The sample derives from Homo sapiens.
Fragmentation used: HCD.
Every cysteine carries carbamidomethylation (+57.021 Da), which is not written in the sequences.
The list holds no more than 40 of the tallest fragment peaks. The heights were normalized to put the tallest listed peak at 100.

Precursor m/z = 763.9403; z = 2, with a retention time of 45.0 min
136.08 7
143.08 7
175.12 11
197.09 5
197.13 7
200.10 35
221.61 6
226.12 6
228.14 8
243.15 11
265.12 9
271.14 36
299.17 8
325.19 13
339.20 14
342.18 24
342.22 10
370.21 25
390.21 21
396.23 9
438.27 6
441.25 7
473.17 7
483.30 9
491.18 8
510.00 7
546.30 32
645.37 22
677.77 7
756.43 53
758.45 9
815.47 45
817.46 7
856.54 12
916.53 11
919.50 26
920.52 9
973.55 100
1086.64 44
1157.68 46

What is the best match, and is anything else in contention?
1. AAGAVALGTGLVGVGASR | 0.99

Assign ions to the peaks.
b2 = 143.08, y1 = 175.12, b3 = 200.10, internal GAV = 228.14, a4 = 243.15, b4 = 271.14, internal AGAV = 299.17, a5 = 342.22, b5 = 370.21, y4 = 390.21, b6 = 441.25, y6 = 546.30, y7 = 645.37, y8 = 758.45, y9 = 815.47, y10 = 916.53, y11 = 973.55, y12 = 1086.64, y13 = 1157.68

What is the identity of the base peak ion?
Peak at m/z 973.55, assigned y11: the last 11 residues (GTGLVGVGASR), charge 1+.

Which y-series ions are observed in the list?
y1, y4, y6, y7, y8, y9, y10, y11, y12 and y13.